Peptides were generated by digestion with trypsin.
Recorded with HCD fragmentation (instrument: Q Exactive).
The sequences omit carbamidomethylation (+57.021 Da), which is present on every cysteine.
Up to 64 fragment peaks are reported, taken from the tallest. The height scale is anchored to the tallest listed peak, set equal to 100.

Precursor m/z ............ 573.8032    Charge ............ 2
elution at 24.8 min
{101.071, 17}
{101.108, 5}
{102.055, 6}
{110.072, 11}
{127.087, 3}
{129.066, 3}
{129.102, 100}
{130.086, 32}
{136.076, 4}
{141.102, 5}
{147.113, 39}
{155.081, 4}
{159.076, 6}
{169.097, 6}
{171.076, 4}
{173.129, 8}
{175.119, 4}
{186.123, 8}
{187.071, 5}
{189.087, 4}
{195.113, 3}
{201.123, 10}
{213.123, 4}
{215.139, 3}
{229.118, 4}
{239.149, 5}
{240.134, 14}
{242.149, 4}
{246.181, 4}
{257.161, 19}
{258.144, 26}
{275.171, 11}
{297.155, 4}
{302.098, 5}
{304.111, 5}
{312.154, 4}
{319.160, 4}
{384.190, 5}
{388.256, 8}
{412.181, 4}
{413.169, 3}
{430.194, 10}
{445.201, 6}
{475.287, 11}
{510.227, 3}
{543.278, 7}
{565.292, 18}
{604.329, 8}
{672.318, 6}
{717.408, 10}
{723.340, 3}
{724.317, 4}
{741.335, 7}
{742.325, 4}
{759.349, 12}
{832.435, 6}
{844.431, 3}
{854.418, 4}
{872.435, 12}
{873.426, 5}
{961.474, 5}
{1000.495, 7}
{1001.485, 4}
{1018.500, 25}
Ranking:
- KGEDIESLQK (confidence 99%)
Modifications: none
Molecular formula: C48H83N13O19
Calculated mass: 1145.5928 Da
Precursor error: -0.8 ppm
Explained intensity: 81%
Cleavages seen: 9 of 9
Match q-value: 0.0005
Observed mass: 1145.592 Da
Labelled peaks:
147.113 y1
275.171 y2
388.256 y3
475.287 y4
604.329 y5
717.408 y6
832.435 y7
961.474 y8
1018.500 y9
186.123 b2
430.194 b4
543.278 b5
672.318 b6
759.349 b7
872.435 b8
1000.495 b9
129.102 y1-H2O
130.086 y1-NH3
257.161 y2-H2O
258.144 y2-NH3
1001.485 y9-NH3
169.097 b2-NH3
297.155 b3-H2O
412.181 b4-H2O
413.169 b4-NH3
741.335 b7-H2O
742.325 b7-NH3
854.418 b8-H2O
101.108 a1
565.292 prec-NH3^2
159.076 int. GE-CO
173.129 int. SL-CO
187.071 int. GE
201.123 int. SL
229.118 int. DI
242.149 int. LQ
302.098 int. GED
101.071 Imm-Q
102.055 Imm-E